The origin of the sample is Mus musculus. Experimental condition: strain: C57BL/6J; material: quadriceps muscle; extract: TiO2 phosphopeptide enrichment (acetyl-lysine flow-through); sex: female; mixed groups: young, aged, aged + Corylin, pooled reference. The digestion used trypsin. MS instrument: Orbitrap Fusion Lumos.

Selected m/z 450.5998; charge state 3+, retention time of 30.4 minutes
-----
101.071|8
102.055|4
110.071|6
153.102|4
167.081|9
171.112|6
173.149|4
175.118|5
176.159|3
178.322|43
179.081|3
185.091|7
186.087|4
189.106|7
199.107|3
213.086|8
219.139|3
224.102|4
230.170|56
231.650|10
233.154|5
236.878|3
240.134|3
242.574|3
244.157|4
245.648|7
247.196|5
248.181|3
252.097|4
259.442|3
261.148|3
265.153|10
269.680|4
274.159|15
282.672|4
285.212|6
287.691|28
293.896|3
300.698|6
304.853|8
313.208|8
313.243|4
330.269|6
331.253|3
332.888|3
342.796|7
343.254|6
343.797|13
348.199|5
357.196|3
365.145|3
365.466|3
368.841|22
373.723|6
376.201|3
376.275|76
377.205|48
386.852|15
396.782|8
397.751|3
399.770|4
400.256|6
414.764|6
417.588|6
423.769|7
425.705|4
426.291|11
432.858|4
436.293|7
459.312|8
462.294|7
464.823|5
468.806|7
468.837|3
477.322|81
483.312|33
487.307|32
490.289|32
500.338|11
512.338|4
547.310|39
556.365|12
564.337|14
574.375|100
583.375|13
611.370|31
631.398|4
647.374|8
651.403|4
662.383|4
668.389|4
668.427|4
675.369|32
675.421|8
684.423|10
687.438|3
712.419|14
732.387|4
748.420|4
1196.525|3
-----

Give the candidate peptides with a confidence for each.
1) (tmt)-M(ox)LGQTPTK(tmt) (0.99)

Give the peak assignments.
101.071 → immonium Q
171.112 → int(LG)
186.087 → int(GQ)
199.107 → int(TP)
230.170 → cleaved tag
287.691 → y3++
376.275 → y1
377.205 → b1
426.291 → b2-CH4SO
459.312 → y2-H2O
462.294 → a2
477.322 → y2
483.312 → b3-CH4SO
490.289 → b2
547.310 → b3
556.365 → y3-H2O
574.375 → y3
611.370 → b4-CH4SO
647.374 → a4
675.369 → b4
675.421 → y4
712.419 → b5-CH4SO

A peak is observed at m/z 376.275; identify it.
The signal at m/z 376.275 corresponds to y1, namely the last residue (K), charge 1+.

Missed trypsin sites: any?
None were missed.

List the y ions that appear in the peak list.
y1, y2, y3 and y4.